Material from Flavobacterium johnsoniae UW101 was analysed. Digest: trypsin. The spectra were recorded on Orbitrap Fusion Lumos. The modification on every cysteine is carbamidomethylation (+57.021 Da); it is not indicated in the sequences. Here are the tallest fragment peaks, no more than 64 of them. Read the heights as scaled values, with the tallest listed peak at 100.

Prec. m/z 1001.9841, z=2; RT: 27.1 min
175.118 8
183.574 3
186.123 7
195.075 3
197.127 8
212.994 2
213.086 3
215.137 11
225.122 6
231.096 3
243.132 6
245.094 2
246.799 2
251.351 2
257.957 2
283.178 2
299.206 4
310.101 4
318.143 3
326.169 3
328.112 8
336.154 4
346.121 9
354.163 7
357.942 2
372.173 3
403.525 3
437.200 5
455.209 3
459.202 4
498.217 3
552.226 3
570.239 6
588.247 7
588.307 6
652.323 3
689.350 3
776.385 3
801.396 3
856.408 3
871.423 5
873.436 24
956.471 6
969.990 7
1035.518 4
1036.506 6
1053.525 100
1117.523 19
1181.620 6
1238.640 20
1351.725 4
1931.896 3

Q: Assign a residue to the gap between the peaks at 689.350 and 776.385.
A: The two peaks differ by 87.035; this matches serine (S), residue mass 87.032.

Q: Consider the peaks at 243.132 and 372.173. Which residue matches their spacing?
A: A gap of 129.041 fits glutamate (E), residue mass 129.043.

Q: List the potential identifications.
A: EIETDLGKPM[Oxidation]PSTGNLER
Confidence: 99%
Lower-ranked matches: none close

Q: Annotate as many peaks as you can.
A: 175.118 (y1+) | 588.307 (y5+) | 689.350 (y6+) | 776.385 (y7+) | 873.436 (y8+) | 1117.523 (y10+) | 243.132 (b2+) | 372.173 (b3+) | 588.247 (b5+) | 856.408 (y8-NH3+) | 956.471 (y9-CH4SO+) | 1053.525 (y10-CH4SO+) | 1181.620 (y11-CH4SO+) | 1238.640 (y12-CH4SO+) | 1351.725 (y13-CH4SO+) | 225.122 (b2-H2O+) | 354.163 (b3-H2O+) | 455.209 (b4-H2O+) | 570.239 (b5-H2O+) | 215.137 (a2+) | 969.990 (parent-CH4SO++) | 299.206 (internal-LGK) | 328.112 (internal-ETD-H2O) | 346.121 (internal-ETD) | 459.202 (internal-IETD)

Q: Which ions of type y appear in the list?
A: y1, y5, y6, y7, y8 and y10.

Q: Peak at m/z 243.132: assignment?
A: m/z 243.132: b2+, the first 2 residues (EI), charge 1+.